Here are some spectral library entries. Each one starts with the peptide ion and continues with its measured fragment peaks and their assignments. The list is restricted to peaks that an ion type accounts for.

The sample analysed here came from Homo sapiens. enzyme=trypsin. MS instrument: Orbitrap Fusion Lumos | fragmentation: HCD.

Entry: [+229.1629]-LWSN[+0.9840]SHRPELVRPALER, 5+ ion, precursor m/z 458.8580
110.071	163	immonium H
159.092	860	immonium W
175.119	437	y1+
225.099	85	int SH
230.171	910	cleaved tag
293.172	69	y5++
315.260	457	a1+
343.255	895	b1+
420.758	92	y7++
445.935	145	y11+++
477.300	254	y8++
488.285	147	y4+
491.621	287	y12+++
491.955	294	y12+++ isotope
501.338	81	a2+
520.631	999	y13+++
529.333	306	b2+
558.974	617	y14+++
585.336	555	y5+
587.984	585	y15+++
590.346	624	y10++
598.356	119	b3-H2O+
616.364	126	b3+
659.885	131	y11-NH3++
724.408	87	y6-NH3+
731.393	208	b4+
Probability correct: 98%

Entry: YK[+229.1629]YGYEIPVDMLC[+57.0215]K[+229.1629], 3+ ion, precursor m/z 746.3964
136.075	766	immonium Y
169.133	270	int PV-CO
193.097	146	int YG-CO
197.128	114	int PV
221.093	81	int YG
230.170	751	cleaved tag
265.117	57	int YE-CO
293.115	84	int YE
312.155	453	int PVD
376.276	470	y1+
443.196	153	int PVDM
517.263	67	b6++
521.329	249	b2+
536.307	780	y2+
546.296	92	y7++
649.392	355	y3+
684.394	105	b3+
741.414	153	b4+
780.429	370	y4+
895.459	575	y5+
904.473	164	b5+
994.529	199	y6+
1005.519	177	a6+
1033.518	855	b6+
1091.576	999	y7+
1118.612	210	a7+
1146.603	340	b7+
Probability correct: 99%